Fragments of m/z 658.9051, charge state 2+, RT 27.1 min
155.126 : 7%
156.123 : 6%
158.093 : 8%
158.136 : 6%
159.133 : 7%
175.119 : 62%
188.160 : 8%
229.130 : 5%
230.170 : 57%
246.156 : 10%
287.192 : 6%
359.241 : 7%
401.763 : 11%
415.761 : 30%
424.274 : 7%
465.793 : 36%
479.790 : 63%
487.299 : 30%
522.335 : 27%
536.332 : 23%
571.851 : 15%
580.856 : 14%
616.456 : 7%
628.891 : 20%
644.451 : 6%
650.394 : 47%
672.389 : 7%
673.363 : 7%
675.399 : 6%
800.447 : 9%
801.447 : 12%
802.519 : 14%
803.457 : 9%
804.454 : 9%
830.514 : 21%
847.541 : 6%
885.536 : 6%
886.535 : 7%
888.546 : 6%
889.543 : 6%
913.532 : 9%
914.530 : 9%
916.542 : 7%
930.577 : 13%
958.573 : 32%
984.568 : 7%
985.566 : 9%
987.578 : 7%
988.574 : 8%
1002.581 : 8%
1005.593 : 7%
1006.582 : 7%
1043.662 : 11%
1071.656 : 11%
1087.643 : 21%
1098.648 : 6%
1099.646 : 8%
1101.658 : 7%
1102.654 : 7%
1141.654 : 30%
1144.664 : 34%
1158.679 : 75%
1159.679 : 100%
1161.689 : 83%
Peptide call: [TMT6plex]-GK[TMT6plex]GEQIAR
Confidence: almost certain
Precursor error: -1.6 ppm | Bonds covered: 6 of 7 | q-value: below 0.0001 | Protein match: Ras-related protein Rab-10 (Rab10, P61027) | Residues the ladder does not order: G3-E4
Fragment annotation: y1-NH3 (158.093); y1 (175.119); y2-NH3 (229.130); tag ion (230.170); y2 (246.156); b1 (287.192); y3 (359.241); b4^2 (415.761); b5^2 (479.790); y4 (487.299); b6^2 (536.332); b7^2 (571.851); a2 (616.456); b2 (644.451); p-NH3^2 (650.394); K[TMT6plex]GEQ internal (672.389); y6 (673.363); a4 (802.519); b4 (830.514); a5 (930.577); b5 (958.573); a6 (1043.662); b6 (1071.656)

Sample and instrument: This one is from Mus musculus. Experimental condition: strain: C57BL/6J background; material: hippocampus; time: postnatal day 20; extract: total proteome (phospho-enrichment flow-through), high-pH reversed-phase fraction; tmt mix: 5 control and 5 Ndr1/2 double knockout hippocampi; fraction: high-pH fraction 4. The peptides result from digestion with trypsin. How were the spectra acquired? On Orbitrap Eclipse, using HCD.